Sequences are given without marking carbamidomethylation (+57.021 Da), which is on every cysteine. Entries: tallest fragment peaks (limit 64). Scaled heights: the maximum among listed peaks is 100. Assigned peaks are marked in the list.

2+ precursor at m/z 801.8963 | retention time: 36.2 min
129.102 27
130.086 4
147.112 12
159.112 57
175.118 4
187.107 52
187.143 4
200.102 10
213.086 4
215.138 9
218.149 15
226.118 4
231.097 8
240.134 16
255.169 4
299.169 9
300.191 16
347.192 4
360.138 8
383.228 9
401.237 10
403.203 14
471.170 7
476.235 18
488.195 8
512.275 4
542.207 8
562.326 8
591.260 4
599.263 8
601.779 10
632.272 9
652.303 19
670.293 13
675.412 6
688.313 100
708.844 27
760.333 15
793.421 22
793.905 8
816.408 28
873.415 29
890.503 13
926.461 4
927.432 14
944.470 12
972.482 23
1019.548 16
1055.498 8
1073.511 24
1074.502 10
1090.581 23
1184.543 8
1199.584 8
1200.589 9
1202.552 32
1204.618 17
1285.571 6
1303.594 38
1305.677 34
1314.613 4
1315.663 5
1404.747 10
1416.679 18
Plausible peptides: no reliable match
Measured neutral mass: 1601.778 Da

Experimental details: Organism of origin: Mytilus edulis. Sample details: material: digestive gland mitochondria; extract: phosphoprotein enrichment; treatment: normoxic control. Enzyme: trypsin. Run on Q Exactive.